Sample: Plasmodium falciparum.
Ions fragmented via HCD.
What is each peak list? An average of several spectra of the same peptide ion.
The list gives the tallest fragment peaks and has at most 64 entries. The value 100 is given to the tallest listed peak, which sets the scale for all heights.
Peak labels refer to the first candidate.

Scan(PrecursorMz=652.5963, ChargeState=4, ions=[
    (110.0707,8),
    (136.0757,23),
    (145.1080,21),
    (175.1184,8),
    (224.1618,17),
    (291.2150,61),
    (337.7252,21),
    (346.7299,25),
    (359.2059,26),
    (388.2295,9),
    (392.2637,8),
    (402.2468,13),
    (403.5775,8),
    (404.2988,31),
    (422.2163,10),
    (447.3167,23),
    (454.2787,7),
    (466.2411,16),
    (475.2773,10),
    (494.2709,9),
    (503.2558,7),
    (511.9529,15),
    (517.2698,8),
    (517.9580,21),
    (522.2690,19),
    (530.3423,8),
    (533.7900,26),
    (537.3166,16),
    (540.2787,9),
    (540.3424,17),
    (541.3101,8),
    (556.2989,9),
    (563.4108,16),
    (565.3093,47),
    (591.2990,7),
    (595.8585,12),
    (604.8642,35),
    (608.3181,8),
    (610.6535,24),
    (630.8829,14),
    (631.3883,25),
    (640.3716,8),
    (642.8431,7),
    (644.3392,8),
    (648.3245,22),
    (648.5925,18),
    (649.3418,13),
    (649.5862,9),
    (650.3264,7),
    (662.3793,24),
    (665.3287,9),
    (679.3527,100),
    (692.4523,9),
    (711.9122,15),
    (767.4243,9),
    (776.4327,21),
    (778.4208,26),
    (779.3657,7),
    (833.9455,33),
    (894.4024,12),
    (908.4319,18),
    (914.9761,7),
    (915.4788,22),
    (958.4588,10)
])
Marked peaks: {"y1": 291.22, "y2": 563.41, "y3": 692.45, "y3++": 346.73, "y5++": 540.34, "y6++": 604.86, "y6+++": 403.58, "y7++": 662.38, "y8++": 711.91, "y9++": 776.43, "y9+++": 517.96, "y10++": 833.95, "y10+++": 556.30, "y11++": 915.48, "y11+++": 610.65, "b3": 466.24, "b4": 565.31, "b5": 679.35, "b6": 778.42, "b14++": 958.46, "y3-H2O++": 337.73, "y6-H2O++": 595.86, "a4": 537.32, "int K(+144.10)D": 388.23, "int EK(+144.10)": 402.25, "int DEK(+144.10)": 517.27, "imm. Y": 136.08, "cleaved tag": 145.11}
Proposed peptide: (+144.10)-YTGVNVYDEVDEK(+144.10)DEK(+144.10)K(+144.10)
Posterior probability: 99%
Modified residues: an iTRAQ 4-plex tag on the N-terminus, an iTRAQ 4-plex tag on K13, an iTRAQ 4-plex tag on K16 and an iTRAQ 4-plex tag on K17 | Monoisotopic mass: 2606.3563 Da | Matched intensity: 59% | Cleavages seen: 13 of 16